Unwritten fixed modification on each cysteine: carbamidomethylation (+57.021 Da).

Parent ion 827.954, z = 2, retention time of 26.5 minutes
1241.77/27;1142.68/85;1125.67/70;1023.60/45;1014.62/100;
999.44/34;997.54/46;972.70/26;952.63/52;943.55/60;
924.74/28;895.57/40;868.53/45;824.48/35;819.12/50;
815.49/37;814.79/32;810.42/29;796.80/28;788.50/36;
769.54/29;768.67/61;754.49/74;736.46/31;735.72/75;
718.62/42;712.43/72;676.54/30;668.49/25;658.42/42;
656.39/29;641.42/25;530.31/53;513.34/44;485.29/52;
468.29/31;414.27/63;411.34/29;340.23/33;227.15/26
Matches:
* LANDVKAGVEKPELAT (0.99)
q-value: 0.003 | Neutral mass: 1653.893 Da | Order not fixed by the main ion series: L1-D4, G8-V9, P12-E13, L14-A15
Assignments: 414.27 = b4, 485.29 = a5, 513.34 = b5, 530.31 = y5, 641.42 = b6, 658.42 = y6, 676.54 = b13++, 712.43 = b7, 768.67 = b15++, 819.12 = precursor-H2O++, 868.53 = b9, 943.55 = y9, 997.54 = b10, 1014.62 = y10, 1125.67 = b11, 1142.68 = y11, 1241.77 = y12

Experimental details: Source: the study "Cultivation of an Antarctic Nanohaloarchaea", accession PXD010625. Conditions of this sample: run type: fraction series; organism: Candidatus Nanohaloarchaeum antarcticus with Halorubrum lacusprofundi (enrichment co-culture); material: cells (whole cell protein extract); extract: SDS-PAGE gel slice, in-gel trypsin digest; fraction: gel slice 52-95 kDa. Protease used: trypsin. The experiment used Orbitrap Fusion Lumos as its mass spectrometer. Fragment masses are of low resolution, good to about 0.5 m/z.